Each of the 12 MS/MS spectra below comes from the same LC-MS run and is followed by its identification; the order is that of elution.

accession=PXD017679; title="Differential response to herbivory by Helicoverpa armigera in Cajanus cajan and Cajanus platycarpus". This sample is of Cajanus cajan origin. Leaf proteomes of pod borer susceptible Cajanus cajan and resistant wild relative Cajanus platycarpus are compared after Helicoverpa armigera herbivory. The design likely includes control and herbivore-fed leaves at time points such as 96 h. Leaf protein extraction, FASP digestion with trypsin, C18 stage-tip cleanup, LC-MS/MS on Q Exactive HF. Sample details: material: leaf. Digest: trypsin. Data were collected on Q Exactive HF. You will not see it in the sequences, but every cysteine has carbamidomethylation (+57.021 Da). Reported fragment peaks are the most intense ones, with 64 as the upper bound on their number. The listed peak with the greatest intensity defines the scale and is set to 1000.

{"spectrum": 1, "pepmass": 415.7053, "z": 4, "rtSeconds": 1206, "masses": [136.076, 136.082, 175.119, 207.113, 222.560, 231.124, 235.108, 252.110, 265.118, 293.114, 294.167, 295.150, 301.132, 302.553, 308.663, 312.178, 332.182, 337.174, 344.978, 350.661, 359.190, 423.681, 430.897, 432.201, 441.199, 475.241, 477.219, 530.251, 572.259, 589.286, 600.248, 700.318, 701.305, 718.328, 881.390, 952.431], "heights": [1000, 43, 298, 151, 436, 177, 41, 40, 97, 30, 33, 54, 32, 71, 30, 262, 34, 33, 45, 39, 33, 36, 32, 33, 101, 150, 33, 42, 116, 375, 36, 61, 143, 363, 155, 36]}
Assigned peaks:
  136.08 imm(Y)
  175.12 y1
  207.11 internal AY-CO
  235.11 internal AY
  252.11 internal HN
  265.12 internal YE-CO
  293.11 internal YE
  294.17 y2-H2O
  295.15 y4++
  301.13 internal YH
  312.18 y2
  350.66 y5-H2O++
  441.20 y6++
  475.24 y3
  572.26 y4-NH3
  589.29 y4
  700.32 y5-H2O
  701.31 y5-NH3
  718.33 y5
  881.39 y6
  952.43 y7
Plausible peptides: {"LKHNNTAYENYHR": "99%"}
Molecular formula: C72H106N24O22
Precursor mass error: +0.4 ppm
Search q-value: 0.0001
Source protein: pyruvate decarboxylase (KK1_031692, A0A151RVV4)
Protein's organism: Cajanus cajan

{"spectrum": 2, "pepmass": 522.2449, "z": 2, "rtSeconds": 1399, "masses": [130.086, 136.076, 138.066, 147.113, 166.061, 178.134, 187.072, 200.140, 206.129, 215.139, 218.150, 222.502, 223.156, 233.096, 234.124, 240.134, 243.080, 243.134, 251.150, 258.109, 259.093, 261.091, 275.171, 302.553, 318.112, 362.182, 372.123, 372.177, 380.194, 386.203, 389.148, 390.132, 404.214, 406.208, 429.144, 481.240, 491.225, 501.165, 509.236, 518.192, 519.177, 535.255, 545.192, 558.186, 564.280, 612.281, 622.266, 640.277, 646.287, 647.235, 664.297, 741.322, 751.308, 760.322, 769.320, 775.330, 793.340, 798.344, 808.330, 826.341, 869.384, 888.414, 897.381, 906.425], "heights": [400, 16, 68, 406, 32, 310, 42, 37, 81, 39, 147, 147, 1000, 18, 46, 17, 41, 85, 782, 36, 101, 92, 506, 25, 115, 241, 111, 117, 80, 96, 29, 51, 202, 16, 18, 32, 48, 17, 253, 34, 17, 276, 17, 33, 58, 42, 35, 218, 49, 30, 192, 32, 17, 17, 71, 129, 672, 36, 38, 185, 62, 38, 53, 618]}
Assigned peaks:
  130.09 y1-NH3
  147.11 y1
  187.07 internal EG
  200.14 y2-H2O
  215.14 internal LE-CO
  218.15 y2
  223.16 a2
  233.10 internal EM-CO
  243.08 internal EM-H2O
  243.13 internal LE
  251.15 b2
  258.11 internal EGA
  259.09 internal EE
  261.09 internal EM
  275.17 y3
  318.11 internal MEG
  362.18 b3-H2O
  372.12 internal EEM-H2O
  372.18 internal LEE
  380.19 b3
  386.20 y4-H2O
  389.15 internal MEGA
  390.13 internal EEM
  404.21 y4
  481.24 a4
  491.23 b4-H2O
  509.24 b4
  519.18 internal EEME
  535.26 y5
  612.28 a5
  622.27 b5-H2O
  640.28 b5
  646.29 y6-H2O
  664.30 y6
  741.32 a6
  751.31 b6-H2O
  769.32 b6
  775.33 y7-H2O
  793.34 y7
  798.34 a7
  808.33 b7-H2O
  826.34 b7
  869.38 a8
  888.41 y8-H2O
  897.38 b8
  906.43 y8
Plausible peptides: {"HLEEMEGAK": "99%"}
Molecular formula: C43H70N12O16S
Precursor mass error: -0.1 ppm
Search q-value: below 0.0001

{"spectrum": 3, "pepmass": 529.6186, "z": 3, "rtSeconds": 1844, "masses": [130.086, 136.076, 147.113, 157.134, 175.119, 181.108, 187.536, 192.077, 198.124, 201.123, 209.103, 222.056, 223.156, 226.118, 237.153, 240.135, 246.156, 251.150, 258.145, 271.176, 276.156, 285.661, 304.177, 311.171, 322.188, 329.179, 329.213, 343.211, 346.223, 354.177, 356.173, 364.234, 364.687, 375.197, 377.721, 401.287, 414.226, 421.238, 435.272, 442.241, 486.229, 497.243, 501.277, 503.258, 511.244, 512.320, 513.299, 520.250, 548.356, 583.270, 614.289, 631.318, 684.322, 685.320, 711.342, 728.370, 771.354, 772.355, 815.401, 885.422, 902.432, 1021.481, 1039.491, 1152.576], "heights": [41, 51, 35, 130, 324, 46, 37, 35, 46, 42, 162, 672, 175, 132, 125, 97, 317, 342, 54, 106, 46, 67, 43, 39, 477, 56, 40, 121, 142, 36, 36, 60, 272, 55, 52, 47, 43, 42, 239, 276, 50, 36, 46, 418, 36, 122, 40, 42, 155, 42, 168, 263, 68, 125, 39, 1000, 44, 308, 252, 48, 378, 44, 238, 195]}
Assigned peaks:
  157.13 a2
  175.12 y1
  181.11 internal AH-CO
  198.12 internal PQ-CO
  209.10 internal AH
  223.16 internal HI-CO
  226.12 internal PQ
  246.16 y2
  251.15 internal HI
  304.18 b3-H2O
  322.19 b3
  343.21 b6++
  354.18 internal PQQ
  356.17 y6-NH3++
  364.23 internal HIL
  364.69 y6++
  375.20 y3
  377.72 b7-H2O++
  421.24 b8-H2O++
  435.27 b4
  486.23 y4-NH3
  503.26 y4
  511.24 y9-H2O++
  520.25 y9++
  548.36 b5
  614.29 y5-NH3
  631.32 y5
  711.34 y6-NH3
  728.37 y6
  815.40 y7
  902.43 y8
  1021.48 y9-H2O
  1039.49 y9
  1152.58 y10
Plausible peptides: {"LAHILHSSPQQEAR": "99%"}
Molecular formula: C68H111N23O21
Precursor mass error: +0.9 ppm
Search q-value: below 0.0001
Source protein: Importin-5 (KK1_024015, A0A151TKV1)
Protein's organism: Cajanus cajan

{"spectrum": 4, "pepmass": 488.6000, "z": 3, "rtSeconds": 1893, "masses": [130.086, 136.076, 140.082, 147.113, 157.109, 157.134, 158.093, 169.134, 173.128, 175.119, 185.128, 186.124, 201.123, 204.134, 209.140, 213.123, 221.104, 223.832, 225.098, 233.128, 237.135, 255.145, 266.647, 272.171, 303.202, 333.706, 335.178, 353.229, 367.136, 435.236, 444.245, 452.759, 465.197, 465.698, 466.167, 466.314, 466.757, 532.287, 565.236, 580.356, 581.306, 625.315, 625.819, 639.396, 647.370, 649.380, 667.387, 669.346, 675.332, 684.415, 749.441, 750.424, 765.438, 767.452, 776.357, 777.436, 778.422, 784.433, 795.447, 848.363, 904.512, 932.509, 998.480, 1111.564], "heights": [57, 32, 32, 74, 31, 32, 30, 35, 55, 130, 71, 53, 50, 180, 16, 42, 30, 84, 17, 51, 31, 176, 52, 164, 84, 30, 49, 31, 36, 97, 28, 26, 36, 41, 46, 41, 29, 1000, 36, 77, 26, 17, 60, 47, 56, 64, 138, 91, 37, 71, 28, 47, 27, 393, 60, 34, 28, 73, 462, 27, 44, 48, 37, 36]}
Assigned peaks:
  136.08 imm(Y)
  157.11 y1-H2O
  158.09 y1-NH3
  175.12 y1
  237.14 b2-NH3
  255.15 y2-NH3
  266.65 y4++
  272.17 y2
  335.18 y5++
  353.23 b3
  435.24 y3
  466.31 b4
  466.76 b9++
  532.29 y4
  580.36 b6
  639.40 a7
  649.38 b7-H2O
  667.39 b7
  669.35 y5
  767.45 a8
  777.44 b8-H2O
  778.42 b8-NH3
  795.45 b8
  904.51 a9
  932.51 b9
  998.48 y9
  1111.56 y10
Plausible peptides: {"RPVLGGSQHPYPR": "99%"}
Molecular formula: C65H102N22O17
Precursor mass error: -0.8 ppm
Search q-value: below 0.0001
Source protein: Lipoxygenase (KK1_021865, A0A151TMH0)
Protein's organism: Cajanus cajan

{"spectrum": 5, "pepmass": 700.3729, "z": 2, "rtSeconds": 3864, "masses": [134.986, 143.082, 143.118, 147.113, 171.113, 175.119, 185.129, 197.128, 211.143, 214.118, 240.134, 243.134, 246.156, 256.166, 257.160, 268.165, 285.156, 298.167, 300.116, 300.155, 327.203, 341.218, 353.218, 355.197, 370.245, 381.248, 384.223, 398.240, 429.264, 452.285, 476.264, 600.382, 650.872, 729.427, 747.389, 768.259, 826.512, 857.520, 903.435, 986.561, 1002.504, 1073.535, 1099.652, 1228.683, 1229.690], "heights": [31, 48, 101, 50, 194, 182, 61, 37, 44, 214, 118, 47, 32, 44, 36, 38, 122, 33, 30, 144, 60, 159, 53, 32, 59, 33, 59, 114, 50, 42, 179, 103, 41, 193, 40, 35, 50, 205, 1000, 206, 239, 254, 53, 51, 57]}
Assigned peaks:
  143.08 b2
  143.12 internal AV-CO
  171.11 internal AV
  175.12 y1
  185.13 internal AL
  197.13 internal VP
  214.12 b3
  256.17 internal AAL
  257.16 y2-NH3
  268.17 internal AVP
  327.20 b4
  370.25 a5
  381.25 internal LAVP
  398.24 b5
  476.26 y4
  903.44 y8
  1002.50 y9
  1073.54 y10
Plausible peptides: {"AAALAVPTNDMAVR": "99%"}
Molecular formula: C59H102N18O19S
Precursor mass error: +1.7 ppm
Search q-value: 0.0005
Source protein: U4/U6 small nuclear ribonucleoprotein PRP4-like protein (KK1_006332, A0A151U351)
Protein's organism: Cajanus cajan

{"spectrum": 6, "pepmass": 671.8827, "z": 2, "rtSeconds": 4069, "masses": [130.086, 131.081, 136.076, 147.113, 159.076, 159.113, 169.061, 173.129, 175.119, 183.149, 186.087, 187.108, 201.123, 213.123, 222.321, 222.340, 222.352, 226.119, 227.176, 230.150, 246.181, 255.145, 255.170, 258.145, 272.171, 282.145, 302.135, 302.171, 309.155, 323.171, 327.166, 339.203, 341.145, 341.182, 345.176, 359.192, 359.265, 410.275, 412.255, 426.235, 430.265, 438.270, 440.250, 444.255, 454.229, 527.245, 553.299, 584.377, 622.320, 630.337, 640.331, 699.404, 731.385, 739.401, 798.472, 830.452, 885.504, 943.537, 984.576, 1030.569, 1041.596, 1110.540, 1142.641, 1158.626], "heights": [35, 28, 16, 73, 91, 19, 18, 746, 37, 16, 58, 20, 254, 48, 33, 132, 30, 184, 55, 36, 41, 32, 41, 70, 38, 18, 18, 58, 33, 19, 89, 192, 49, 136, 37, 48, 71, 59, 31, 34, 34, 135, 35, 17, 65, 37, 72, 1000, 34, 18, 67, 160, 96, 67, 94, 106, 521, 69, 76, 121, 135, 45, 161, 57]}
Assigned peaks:
  130.09 y1-NH3
  131.08 internal TG-CO
  147.11 y1
  159.08 internal TG
  159.11 internal VS-CO
  173.13 a2
  187.11 internal VS
  201.12 b2
  226.12 internal PQ
  246.18 y2
  258.15 internal TGV
  302.14 internal SVD
  302.17 b3
  339.20 internal PQL
  341.15 internal DPQ
  341.18 b4-H2O
  345.18 internal TGVS
  359.19 b4
  359.27 y3
  438.27 internal PQLV
  440.25 b5-H2O
  454.23 internal DPQL
  584.38 y5
  699.40 y6
  798.47 y7
  885.50 y8
  984.58 y9
  1041.60 y10
  1142.64 y11
Plausible peptides: {"SITGVSVDPQLVK": "99%"}
Molecular formula: C59H103N15O20
Precursor mass error: +0.3 ppm
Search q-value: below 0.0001
Source protein: Glyoxysomal fatty acid beta-oxidation multifunctional protein MFP-a (KK1_004404, A0A151STI5)
Protein's organism: Cajanus cajan

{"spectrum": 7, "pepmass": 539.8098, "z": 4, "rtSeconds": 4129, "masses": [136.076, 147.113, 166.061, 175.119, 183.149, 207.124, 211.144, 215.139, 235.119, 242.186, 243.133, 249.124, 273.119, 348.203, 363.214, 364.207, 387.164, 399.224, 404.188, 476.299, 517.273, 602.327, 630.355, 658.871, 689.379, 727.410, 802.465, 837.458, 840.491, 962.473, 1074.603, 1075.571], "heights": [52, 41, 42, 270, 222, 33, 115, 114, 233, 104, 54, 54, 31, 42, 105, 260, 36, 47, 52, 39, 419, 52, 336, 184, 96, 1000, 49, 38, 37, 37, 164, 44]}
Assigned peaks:
  175.12 y1
  183.15 internal IP-CO
  207.12 internal PH-CO
  211.14 internal IP
  215.14 internal LE-CO
  235.12 internal PH
  242.19 b2
  243.13 internal LE
  273.12 y2-NH3
  348.20 internal PHI
  363.21 internal KPH
  364.21 b7++
  387.16 y3-NH3
  404.19 y3
  476.30 internal KPHI
  517.27 y4
  630.36 y5
  658.87 b12++
  727.41 b7
  837.46 b8-H2O
  840.49 y7
  1074.60 y9
Plausible peptides: {"IKLEDGAQVKPHIPLLNDR": "90%"}
Molecular formula: C96H162N28O28
Precursor mass error: -0.6 ppm
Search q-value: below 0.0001
Source protein: Tripeptidyl-peptidase 2 (KK1_016535, A0A151T4Q0)
Protein's organism: Cajanus cajan

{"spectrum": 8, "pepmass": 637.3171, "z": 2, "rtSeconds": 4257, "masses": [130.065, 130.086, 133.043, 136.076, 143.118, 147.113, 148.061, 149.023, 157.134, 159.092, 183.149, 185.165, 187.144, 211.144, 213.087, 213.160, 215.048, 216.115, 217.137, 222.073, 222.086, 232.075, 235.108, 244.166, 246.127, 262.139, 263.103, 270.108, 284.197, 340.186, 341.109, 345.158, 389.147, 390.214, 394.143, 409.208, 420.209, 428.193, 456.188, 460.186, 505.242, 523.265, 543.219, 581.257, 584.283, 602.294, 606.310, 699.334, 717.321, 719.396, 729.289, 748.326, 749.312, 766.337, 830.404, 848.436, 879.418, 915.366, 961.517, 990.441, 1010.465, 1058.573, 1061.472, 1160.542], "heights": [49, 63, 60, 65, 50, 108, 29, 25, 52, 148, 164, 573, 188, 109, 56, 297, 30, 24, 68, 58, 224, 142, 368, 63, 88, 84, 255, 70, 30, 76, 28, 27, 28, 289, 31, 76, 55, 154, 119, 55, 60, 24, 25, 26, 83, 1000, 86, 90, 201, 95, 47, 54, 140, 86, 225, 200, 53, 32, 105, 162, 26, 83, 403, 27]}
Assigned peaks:
  130.09 y1-NH3
  133.04 imm(C(cam))
  147.11 y1
  159.09 imm(W)
  185.17 a2
  213.09 internal DP
  213.16 b2
  232.08 internal AC
  270.11 internal PDG
  284.20 b3
  345.16 internal ACL
  389.15 internal CLD
  390.21 y3
  456.19 internal PDGW
  460.19 internal ACLD
  505.24 y4
  584.28 y5-H2O
  602.29 y5
  717.32 y6
  830.40 y7
  990.44 y8
  1061.47 y9
  1160.54 y10
Plausible peptides: {"IVACLDPDGWK": "99%"}
Molecular formula: C57H88N14O17S
Precursor mass error: +1.9 ppm
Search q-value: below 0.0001
Source protein: lactoylglutathione lyase (KK1_011382, A0A151TDQ1)
Protein's organism: Cajanus cajan
Apparently also in the isolation window: TIPLEISVSGEK, charge 2, m/z 636.86; its peaks: y4 420.21, y6 606.31, y7 719.40, y8 848.44, y9 961.52, y10 1058.57

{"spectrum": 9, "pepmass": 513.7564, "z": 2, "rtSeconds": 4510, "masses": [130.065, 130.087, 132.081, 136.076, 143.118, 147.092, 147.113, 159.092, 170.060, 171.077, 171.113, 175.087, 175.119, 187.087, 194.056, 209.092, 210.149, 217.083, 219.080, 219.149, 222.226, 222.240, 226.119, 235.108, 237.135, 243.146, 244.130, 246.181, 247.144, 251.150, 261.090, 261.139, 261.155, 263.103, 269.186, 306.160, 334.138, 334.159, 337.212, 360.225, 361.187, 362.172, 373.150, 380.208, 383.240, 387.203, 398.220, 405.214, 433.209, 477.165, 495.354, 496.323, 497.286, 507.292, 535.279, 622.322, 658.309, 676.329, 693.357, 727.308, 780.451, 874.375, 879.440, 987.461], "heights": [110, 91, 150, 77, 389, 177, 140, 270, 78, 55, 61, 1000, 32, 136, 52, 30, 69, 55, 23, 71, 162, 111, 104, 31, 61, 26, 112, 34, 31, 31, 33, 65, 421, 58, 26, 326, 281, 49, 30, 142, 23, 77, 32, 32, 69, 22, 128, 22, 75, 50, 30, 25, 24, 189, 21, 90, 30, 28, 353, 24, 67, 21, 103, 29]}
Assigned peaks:
  130.09 y1-NH3
  147.11 y1
  159.09 imm(W)
  243.15 y2-H2O
  244.13 y2-NH3
  261.16 y2
  306.16 a2
  334.14 internal ADF
  334.16 b2
  360.23 y3
  361.19 internal FVN
  362.17 internal DFV
  373.15 internal WAD
  433.21 internal ADFV
  507.29 y4
  622.32 y5
  676.33 y6-NH3
  693.36 y6
  879.44 y7
Plausible peptides: {"FWADFVNK": "99%"}
Molecular formula: C51H67N11O12
Precursor mass error: +1.1 ppm
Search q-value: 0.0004
Source protein: glutathione transferase (KK1_041033, A0A151R5B1)
Protein's organism: Cajanus cajan

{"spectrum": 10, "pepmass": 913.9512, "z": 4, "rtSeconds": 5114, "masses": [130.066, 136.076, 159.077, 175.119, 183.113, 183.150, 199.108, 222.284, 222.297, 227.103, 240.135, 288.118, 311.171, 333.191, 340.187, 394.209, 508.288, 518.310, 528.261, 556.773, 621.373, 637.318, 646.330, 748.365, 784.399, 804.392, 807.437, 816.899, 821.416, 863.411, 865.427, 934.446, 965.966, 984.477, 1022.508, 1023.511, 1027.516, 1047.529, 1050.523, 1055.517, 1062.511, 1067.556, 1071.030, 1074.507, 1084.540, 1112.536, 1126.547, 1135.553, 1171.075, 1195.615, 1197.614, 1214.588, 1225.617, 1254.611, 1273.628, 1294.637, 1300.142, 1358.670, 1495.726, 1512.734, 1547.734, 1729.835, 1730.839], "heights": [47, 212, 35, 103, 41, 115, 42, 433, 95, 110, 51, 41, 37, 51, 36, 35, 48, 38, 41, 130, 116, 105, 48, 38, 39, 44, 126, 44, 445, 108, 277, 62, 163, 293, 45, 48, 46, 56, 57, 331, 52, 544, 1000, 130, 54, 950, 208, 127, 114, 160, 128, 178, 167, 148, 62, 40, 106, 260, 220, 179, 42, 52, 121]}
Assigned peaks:
  136.08 imm(Y)
  159.08 internal SA
  175.12 y1
  199.11 internal EP-CO
  227.10 internal EP
  288.12 internal SAE
  340.19 internal EPI
  508.29 y4
  518.31 b4
  528.26 b9++
  556.77 b10++
  621.37 y5
  646.33 internal PISNPH
  748.37 y12++
  804.39 b7-NH3
  807.44 y7
  816.90 y13++
  821.42 b7
  865.43 y14++
  965.97 y16++
  984.48 b8
  1022.51 y17++
  1027.52 a9
  1050.52 y9-NH3
  1055.52 b9
  1062.51 y18-NH3++
  1067.56 y9
  1071.03 y18++
  1084.54 a10
  1112.54 b10
  1126.55 y19-H2O++
  1135.55 y19++
  1171.08 y20++
  1195.62 y10
  1214.59 y21++
  1225.62 b11
  1294.64 b12-H2O
  1358.67 y11
  1495.73 y12
  1512.73 b14
  1729.84 y14
  1730.84 b31-H2O++
Plausible peptides: {"RLTFTSDYAGISAEPISNPHHYQPYGEIFSVR": "99%"}
Molecular formula: C166H242N44O50
Precursor mass error: +0.3 ppm
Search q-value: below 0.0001
Source protein: Protein tolB (KK1_009178, A0A151TSH3)
Protein's organism: Cajanus cajan

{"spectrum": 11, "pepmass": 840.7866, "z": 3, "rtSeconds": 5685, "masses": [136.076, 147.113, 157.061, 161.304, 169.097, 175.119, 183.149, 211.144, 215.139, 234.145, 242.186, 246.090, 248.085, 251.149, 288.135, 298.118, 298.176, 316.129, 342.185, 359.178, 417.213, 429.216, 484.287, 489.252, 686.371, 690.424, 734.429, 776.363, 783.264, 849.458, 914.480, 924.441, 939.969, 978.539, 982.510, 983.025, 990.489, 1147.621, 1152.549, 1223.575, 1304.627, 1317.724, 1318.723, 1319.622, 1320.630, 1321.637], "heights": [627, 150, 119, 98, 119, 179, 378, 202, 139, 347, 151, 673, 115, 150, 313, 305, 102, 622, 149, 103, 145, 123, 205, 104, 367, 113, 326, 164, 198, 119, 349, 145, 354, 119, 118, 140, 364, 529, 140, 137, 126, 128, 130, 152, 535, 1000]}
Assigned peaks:
  147.11 y1
  234.15 y2
  288.14 a2
  298.12 b2-H2O
  316.13 b2
  342.19 internal PIM
  429.22 b3
  484.29 y4
  489.25 internal PIMF
  686.37 y13-NH3++
  734.43 y6
  849.46 y7
  1147.62 y10
  1317.72 y12
  1318.72 y12 13C
Plausible peptides: {"EWLKPIMFSAGIGQIDHLHISK": "90%"}
Molecular formula: C117H182N30O30S
Precursor mass error: +0.8 ppm
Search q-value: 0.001

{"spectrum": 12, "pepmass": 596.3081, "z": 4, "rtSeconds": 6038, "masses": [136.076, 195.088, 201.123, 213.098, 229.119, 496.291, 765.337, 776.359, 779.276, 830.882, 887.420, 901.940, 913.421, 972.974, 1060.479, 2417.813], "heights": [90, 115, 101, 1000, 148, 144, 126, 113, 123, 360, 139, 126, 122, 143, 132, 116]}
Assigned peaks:
  195.09 y2-H2O
  201.12 a2
  213.10 y2
  229.12 b2
  496.29 y5
  830.88 b13++
  887.42 b14++
Plausible peptides: {"LDDKEFHLFRDEDILGILHG": "90%"}
Molecular formula: C108H164N28O33
Precursor mass error: +0.7 ppm
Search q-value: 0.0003
Source protein: Protein groES (KK1_037772, A0A151RE04)
Protein's organism: Cajanus cajan